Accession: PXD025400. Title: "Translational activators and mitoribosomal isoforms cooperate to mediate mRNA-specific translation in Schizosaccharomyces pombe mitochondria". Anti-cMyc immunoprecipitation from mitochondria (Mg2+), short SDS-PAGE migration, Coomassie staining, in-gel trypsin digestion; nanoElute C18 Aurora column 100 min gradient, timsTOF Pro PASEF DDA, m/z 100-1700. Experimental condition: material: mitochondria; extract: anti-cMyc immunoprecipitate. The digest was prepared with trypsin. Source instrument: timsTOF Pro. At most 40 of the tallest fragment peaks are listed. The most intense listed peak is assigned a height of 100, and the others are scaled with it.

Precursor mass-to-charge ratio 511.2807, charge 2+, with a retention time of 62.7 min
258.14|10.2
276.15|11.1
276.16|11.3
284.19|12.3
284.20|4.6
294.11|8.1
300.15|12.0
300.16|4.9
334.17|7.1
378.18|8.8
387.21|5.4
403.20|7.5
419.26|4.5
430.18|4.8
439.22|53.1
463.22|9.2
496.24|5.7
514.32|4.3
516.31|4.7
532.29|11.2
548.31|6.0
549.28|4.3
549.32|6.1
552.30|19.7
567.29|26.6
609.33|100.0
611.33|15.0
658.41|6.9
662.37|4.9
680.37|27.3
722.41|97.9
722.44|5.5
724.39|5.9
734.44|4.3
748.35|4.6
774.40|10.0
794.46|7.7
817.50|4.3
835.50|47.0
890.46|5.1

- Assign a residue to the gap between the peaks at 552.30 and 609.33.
  The gap is 57.03, which matches glycine (G), residue mass 57.02.

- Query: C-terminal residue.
  Lysine, K.

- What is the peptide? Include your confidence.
  GELLGLYEK - confident

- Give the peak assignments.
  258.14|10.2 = y2-H2O
276.15|11.1 = y2
276.16|11.3 = ?
284.19|12.3 = ?
284.20|4.6 = ?
294.11|8.1 = ?
300.15|12.0 = ?
300.16|4.9 = b3
334.17|7.1 = GLY internal
378.18|8.8 = ?
387.21|5.4 = ?
403.20|7.5 = ?
419.26|4.5 = ?
430.18|4.8 = ?
439.22|53.1 = y3
463.22|9.2 = GLYE internal
496.24|5.7 = ?
514.32|4.3 = ?
516.31|4.7 = ?
532.29|11.2 = ?
548.31|6.0 = ?
549.28|4.3 = ?
549.32|6.1 = ?
552.30|19.7 = y4
567.29|26.6 = ?
609.33|100.0 = y5
611.33|15.0 = ?
658.41|6.9 = ?
662.37|4.9 = ?
680.37|27.3 = ?
722.41|97.9 = y6
722.44|5.5 = ?
724.39|5.9 = ?
734.44|4.3 = ?
748.35|4.6 = ?
774.40|10.0 = ?
794.46|7.7 = ?
817.50|4.3 = ?
835.50|47.0 = y7
890.46|5.1 = ?

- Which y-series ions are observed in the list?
  y2, y3, y4, y5, y6 and y7.

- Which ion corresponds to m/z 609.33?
  The ion y5 gives the peak at m/z 609.33; it corresponds to the last 5 residues (GLYEK), charge 1+.

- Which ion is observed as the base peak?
  The signal at m/z 609.33 is annotated y5: the last 5 residues (GLYEK), charge 1+.

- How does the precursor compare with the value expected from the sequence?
  With a calculated m/z of 511.2819, the error comes to -2.3 ppm.